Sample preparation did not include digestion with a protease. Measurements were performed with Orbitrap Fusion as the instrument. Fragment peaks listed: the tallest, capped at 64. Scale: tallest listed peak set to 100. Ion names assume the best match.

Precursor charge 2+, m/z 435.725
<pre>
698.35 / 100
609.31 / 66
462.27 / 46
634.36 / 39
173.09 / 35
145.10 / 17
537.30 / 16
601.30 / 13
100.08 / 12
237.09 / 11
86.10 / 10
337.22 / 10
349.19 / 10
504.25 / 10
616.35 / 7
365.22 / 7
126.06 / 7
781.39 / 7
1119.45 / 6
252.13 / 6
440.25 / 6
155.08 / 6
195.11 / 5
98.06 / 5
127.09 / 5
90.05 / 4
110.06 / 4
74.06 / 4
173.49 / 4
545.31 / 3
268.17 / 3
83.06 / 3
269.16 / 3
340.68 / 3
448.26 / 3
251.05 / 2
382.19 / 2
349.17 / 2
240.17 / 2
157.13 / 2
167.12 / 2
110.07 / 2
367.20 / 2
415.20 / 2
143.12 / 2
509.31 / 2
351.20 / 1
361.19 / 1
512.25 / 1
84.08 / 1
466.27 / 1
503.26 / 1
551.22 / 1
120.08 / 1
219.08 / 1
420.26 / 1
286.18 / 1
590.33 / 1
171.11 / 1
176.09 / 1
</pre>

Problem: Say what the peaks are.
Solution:
90.05	y1
237.09	y2
504.25	y5
601.30	y6
698.35	y7
173.09	b2
367.20	b4
634.36	b7
781.39	b8
219.08	y2-H2O
286.18	y3-CH4SO
440.25	y5-CH4SO
537.30	y6-CH4SO
155.08	b2-H2O
252.13	b3-H2O
349.19	b4-H2O
503.26	b6-H2O
616.35	b7-H2O
145.10	a2
143.12	int. GI-CO
167.12	int. PP-CO
171.11	int. GI
195.11	int. PP
268.17	int. PGI
365.22	int. PPGI
415.20	int. PGIM(+15.99)
462.27	int. PPPGI
512.25	int. PPGIM(+15.99)
609.31	int. PPPGIM(+15.99)
74.06	immonium T
86.10	immonium L/I

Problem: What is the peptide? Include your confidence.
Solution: ATPPPGIM(+15.99)A (99%)

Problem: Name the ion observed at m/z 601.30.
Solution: You are looking at y6 at m/z 601.30, which corresponds to the last 6 residues (PPGIMA), charge 1+.

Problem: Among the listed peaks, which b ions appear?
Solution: b2, b4, b7 and b8.